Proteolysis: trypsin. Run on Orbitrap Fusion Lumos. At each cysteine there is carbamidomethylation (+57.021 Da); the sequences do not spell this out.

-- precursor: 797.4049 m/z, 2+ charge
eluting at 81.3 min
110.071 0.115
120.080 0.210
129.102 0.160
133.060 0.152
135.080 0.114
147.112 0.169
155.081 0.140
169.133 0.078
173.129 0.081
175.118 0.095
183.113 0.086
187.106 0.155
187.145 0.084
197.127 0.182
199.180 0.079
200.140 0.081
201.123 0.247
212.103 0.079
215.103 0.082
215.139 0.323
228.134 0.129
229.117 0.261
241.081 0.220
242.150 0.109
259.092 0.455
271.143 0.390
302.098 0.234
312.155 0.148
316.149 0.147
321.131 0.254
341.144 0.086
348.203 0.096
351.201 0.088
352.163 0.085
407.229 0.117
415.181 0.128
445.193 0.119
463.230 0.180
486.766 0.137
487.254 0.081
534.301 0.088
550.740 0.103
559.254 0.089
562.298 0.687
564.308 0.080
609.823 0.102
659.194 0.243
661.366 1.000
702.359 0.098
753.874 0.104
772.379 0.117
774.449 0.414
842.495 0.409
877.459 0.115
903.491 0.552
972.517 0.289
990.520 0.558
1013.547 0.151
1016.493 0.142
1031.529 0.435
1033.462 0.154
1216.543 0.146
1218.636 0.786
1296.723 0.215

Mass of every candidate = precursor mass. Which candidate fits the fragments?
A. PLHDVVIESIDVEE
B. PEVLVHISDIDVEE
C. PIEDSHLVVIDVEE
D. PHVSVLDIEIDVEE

A

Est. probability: 0.99
Peak annotations: 661.366 = b6, 1218.636 = b11, 562.298 = b5, 990.520 = b9, 903.491 = b8, 259.092 = y2-H2O, 774.449 = b7, 972.517 = b9-H2O, 229.117 = internal ID, 201.123 = internal SI, 463.230 = b4, 187.106 = internal DV-CO, 316.149 = internal SID, 445.193 = internal ESID, 110.071 = imm. H, 609.823 = b11^2+, 348.203 = b3, 534.301 = a5, 183.113 = internal SI-H2O, 352.163 = internal HDV, 215.103 = internal DV, 173.129 = internal SI-CO